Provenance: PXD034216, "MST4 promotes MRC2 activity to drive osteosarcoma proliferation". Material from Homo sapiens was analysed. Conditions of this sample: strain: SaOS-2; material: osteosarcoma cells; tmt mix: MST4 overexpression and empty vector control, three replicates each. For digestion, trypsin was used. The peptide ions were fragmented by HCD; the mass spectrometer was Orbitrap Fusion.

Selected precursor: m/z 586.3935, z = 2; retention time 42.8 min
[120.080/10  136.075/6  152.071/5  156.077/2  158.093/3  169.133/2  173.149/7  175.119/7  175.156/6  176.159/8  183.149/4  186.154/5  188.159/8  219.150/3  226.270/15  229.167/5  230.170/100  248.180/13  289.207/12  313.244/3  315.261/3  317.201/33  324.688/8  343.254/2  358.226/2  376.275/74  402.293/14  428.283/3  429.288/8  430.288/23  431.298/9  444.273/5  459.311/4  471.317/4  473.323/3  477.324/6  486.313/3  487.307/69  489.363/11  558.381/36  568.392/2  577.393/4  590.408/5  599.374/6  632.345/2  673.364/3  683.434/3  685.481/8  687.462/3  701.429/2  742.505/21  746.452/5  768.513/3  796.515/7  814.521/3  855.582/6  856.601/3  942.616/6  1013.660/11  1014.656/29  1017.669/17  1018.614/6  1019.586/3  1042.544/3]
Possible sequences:
* [+229.1629]-SIGVPIK[+229.1629] (90%)
Theoretical neutral mass: 1170.7742 Da | Precursor error: -1.5 ppm | Explained intensity: 55% | Backbone bonds with an ion: 5 of 6 | Organism: Homo sapiens | Residues whose order the peaks leave open: V4-P5
Annotated peaks: {"230.170": "whole tag", "289.207": "a1+", "317.201": "b1+", "376.275": "y1+", "402.293": "a2+", "430.288": "b2+", "459.311": "a3+", "487.307": "b3+", "489.363": "y2+", "577.393": "prec-H2O++", "683.434": "b5+", "685.481": "y4+", "742.505": "y5+", "796.515": "b6+", "855.582": "y6+"}